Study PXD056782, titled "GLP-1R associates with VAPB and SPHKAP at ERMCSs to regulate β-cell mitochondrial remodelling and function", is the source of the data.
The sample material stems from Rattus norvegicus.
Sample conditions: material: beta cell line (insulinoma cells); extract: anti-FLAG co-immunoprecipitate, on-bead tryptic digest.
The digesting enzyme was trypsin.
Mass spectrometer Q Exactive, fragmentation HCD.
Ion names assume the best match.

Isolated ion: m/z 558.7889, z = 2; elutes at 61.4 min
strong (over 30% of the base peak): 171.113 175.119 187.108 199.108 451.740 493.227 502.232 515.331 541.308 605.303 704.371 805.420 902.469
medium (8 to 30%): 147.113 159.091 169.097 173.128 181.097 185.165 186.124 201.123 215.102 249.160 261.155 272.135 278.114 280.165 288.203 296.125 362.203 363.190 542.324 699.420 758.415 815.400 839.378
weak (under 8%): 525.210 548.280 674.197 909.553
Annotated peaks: 147.11 [y1+], 261.16 [y3+], 362.20 [y4+], 548.28 [y5+], 605.30 [y6+], 704.37 [y7+], 805.42 [y8+], 902.47 [y9+], 451.74 [y9++], 215.10 [b2+], 186.12 [y2-H2O+], 187.11 [a2+], 171.11 [int PT-CO], 173.13 [int TV-CO], 181.10 [int PT-H2O], 199.11 [int PT], 201.12 [int TV], 159.09 [imm(W)]
Hits:
1. VDPTVGWTGGK (0.99)
Modifications: none; Molecular formula: C50H77N13O16; Error: +1.9 ppm; Cleavages seen: 8 of 10; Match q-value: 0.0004; Neutral mass: 1115.563 Da; Order taken from the database: V1-D2